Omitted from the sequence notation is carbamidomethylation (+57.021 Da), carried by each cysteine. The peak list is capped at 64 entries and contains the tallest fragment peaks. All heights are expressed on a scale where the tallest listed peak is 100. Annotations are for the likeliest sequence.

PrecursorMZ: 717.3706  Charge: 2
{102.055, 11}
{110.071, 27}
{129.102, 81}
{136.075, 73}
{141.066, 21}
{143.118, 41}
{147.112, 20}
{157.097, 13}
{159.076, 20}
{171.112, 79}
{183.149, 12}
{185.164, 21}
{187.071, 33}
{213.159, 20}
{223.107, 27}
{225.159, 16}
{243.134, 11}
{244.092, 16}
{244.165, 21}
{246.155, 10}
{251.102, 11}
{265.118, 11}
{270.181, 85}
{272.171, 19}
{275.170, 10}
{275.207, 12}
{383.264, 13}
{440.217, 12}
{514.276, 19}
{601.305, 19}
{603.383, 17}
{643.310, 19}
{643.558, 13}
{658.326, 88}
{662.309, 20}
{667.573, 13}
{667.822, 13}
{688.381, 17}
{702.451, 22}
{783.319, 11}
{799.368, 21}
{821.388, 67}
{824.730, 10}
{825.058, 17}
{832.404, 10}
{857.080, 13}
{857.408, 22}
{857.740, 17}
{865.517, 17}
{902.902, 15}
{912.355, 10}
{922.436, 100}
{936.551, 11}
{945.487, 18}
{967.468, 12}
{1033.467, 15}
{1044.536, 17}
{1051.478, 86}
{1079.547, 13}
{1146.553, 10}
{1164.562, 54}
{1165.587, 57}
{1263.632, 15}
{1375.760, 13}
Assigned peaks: 272.171 is y_2 +PR, 514.276 is y_5 +GNA, 601.305 is y_6 +S, 658.326 is y_7 +G, 821.388 is y_8 +Y, 922.436 is y_9 +T, 1051.478 is y_10 +E, 1164.562 is y_11 +L, 1263.632 is y_12 +V, 171.112 is b_2 +AV, 270.181 is b_3 +V, 383.264 is b_4 +L, 1033.467 is y_10-H2O, 1146.553 is y_11-H2O, 143.118 is a_2, 185.164 is internal-VL-CO, 213.159 is internal-VL, 243.134 is internal-LE, 265.118 is internal-TY, 102.055 is Imm-E, 136.075 is Imm-Y
Match: AVVLETYGSGNAPR
Certainty: very high
Mods: none
Molecular formula: C62H100N18O21
Calculated monoisotopic mass: 1432.7310 Da
Precursor error: -3.1 ppm
Explained intensity: 52%
Bonds covered: 9 of 13
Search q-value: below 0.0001
Measured neutral mass: 1432.727 Da

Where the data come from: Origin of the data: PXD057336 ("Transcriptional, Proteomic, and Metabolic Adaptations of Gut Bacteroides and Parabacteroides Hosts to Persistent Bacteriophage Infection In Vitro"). Protease: trypsin. Peptides were fragmented with HCD and the spectra were recorded on Orbitrap Exploris 480.